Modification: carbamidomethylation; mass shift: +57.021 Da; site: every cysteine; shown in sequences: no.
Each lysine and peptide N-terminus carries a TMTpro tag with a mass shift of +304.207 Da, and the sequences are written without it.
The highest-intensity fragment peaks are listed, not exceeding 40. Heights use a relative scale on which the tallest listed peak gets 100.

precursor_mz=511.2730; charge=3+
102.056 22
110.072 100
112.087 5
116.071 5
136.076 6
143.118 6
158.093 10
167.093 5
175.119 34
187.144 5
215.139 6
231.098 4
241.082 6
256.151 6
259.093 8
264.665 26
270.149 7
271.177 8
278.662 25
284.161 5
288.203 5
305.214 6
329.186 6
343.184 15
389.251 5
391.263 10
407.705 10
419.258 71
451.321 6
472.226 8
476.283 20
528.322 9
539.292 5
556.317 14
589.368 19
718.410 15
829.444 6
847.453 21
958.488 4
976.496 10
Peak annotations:
- imm. H, 110.072
- b1, 419.258
- y1, 175.119
- b2++, 278.662
- imm. E, 102.056
- y7, 847.453
- y4, 476.283
- y5, 589.368
- y6, 718.410
- b3++, 343.184
- b2, 556.317
- y1-NH3, 158.093
- a1, 391.263
- y8, 976.496
- b4++, 407.705
- a2, 528.322
- y2-NH3, 271.177
- b5++, 472.226
- internal-EE, 259.093
- b2-NH3++, 270.149
- internal-TL, 215.139
- y7-H2O, 829.444
- internal-EE-H2O, 241.082
- tag ion, 305.214
- b2-NH3, 539.292
- y2, 288.203
- imm. R-NH3, 112.087
- y3, 389.251
- internal-TL-CO, 187.144
- internal-EE-CO, 231.098
- y8-H2O, 958.488
Assignment: NHEEEISTLR, near certain
Mods: only the fixed ones
Elemental formula: C58[13C]7H107N17[15N]2O23
Intensity explained: 87%
Bonds covered: 9 of 9
From protein: Keratin, type I cytoskeletal 19 (KRT19, P08727)
Protein's organism: Homo sapiens
Order not fixed by the main ion series: none

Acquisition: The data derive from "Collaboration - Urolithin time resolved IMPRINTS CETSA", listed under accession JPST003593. The sample was prepared from Homo sapiens. The sample: strain: HEK293; material: cells; fraction: 18. Digest: trypsin. Acquired on Q Exactive with HCD.